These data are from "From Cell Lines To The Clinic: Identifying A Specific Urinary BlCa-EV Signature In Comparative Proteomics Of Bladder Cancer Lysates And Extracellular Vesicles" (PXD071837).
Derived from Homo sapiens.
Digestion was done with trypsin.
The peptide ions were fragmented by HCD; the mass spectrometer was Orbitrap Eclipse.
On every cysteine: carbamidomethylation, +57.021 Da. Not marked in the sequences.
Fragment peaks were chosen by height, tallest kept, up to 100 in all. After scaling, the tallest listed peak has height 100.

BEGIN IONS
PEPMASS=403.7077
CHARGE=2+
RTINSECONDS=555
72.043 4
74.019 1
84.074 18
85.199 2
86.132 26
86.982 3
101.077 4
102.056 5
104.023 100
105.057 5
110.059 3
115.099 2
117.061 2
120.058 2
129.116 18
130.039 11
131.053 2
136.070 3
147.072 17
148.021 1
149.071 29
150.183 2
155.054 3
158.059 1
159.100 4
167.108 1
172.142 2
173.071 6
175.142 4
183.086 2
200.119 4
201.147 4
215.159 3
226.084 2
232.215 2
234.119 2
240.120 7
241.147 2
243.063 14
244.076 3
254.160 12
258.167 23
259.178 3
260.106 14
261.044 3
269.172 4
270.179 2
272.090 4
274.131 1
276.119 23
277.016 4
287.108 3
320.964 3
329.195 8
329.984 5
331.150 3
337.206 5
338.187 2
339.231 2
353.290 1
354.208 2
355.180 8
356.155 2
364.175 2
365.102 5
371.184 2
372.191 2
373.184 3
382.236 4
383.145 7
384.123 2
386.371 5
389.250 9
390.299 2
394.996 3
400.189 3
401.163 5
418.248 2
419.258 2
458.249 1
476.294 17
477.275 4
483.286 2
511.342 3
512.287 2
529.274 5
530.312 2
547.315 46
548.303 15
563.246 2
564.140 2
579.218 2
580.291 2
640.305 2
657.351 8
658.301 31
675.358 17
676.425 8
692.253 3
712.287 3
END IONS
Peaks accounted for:
- 389.250: y3 +IEK
- 547.315: y5 +AS
- 675.358: y6 +Q
- 338.187: y6^2
- 260.106: b2 +MQ
- 331.150: b3 +A
- 458.249: y4-H2O
- 657.351: y6-H2O
- 329.195: y6-H2O^2
- 401.163: b4-NH3
- 102.056: imm(E)
Best candidate: MQASIEK
Posterior probability: 45%